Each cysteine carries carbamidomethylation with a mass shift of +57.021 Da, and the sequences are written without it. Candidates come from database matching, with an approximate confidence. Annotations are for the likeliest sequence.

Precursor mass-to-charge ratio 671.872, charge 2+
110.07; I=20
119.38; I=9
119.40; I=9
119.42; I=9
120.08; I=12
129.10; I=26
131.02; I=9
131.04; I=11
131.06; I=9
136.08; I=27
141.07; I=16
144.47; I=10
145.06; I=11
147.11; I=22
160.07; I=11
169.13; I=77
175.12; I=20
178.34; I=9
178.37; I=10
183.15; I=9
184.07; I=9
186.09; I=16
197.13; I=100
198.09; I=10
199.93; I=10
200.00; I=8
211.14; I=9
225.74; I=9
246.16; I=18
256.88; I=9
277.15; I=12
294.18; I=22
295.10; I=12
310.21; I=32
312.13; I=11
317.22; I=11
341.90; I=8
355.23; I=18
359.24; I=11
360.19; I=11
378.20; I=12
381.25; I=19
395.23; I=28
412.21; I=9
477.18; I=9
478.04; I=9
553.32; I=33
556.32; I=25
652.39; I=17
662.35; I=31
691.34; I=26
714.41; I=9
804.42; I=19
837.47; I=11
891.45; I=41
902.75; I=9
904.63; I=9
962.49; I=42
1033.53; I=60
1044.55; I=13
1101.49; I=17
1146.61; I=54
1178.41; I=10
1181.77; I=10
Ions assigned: 169.13: a2; 175.12: y1; 197.13: b2; 246.16: y2; 310.21: b3; 355.23: internal-VIAA; 381.25: b4; 691.34: y6; 804.42: y7; 891.45: y8; 962.49: y9; 1033.53: y10; 1146.61: y11
Potential peptides:
* PVIAASITTNEAR	99%
PTMs: none | Molecular formula: C57H99N17O20 | Explained intensity: 44% | From protein: 13 kDa ribonucleoprotein-associated protein (A0A0F7SN99) | Position in protein: 99-111

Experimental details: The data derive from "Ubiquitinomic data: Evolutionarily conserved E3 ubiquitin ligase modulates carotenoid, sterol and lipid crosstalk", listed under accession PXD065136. The analysed material came from Phaffia rhodozyma. Conditions of this sample: strain: CBS 6938; material: cells; time: 12 h culture; extract: K-ε-GG ubiquitin remnant peptide enrichment. For digestion, trypsin was used. Fragment spectra were generated by HCD and measured on Q Exactive HF-X.